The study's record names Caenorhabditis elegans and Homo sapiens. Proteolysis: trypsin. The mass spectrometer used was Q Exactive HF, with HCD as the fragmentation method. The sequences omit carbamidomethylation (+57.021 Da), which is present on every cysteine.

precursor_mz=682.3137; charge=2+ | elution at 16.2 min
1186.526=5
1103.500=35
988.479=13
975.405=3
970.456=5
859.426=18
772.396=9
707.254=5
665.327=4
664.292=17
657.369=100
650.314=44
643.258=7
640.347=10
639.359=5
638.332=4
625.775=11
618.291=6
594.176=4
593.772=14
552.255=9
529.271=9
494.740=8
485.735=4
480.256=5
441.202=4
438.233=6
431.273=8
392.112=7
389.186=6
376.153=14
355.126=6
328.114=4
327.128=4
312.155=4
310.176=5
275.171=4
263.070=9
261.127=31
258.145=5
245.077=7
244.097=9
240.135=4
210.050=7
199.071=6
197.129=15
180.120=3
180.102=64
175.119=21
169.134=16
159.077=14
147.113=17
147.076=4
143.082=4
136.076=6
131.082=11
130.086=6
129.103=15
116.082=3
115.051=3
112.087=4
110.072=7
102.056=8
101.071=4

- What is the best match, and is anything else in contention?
  LM(ox)DESDPERQK
Assignment confidence: 99%

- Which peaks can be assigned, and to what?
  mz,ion
101.071,imm Q
102.056,imm E
112.087,imm R-NH3
129.103,y1-H2O
130.086,y1-NH3
147.113,y1
197.129,b2-CH4SO
245.077,int(DE)
258.145,y2-NH3
261.127,b2
263.070,int(M(ox)D)
275.171,y2
312.155,b3-CH4SO
376.153,b3
392.112,int(M(ox)DE)
431.273,y3
441.202,b4-CH4SO
485.735,y8-H2O^2
494.740,y8^2
552.255,y9^2
593.772,y10-CH4SO^2
625.775,y10^2
639.359,y5-H2O
640.347,y5-NH3
643.258,b6-CH4SO
650.314,precursor-CH4SO^2
657.369,y5
707.254,b6
772.396,y6
859.426,y7
970.456,y8-H2O
988.479,y8
1103.500,y9

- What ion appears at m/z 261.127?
  Ion b2 is the peak at m/z 261.127: the first 2 residues (LM), charge 1+.

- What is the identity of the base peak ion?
  m/z 657.369 represents y5, namely the last 5 residues (PERQK), charge 1+.

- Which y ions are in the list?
  y1, y2, y3, y5, y6, y7, y8, y9 and y10.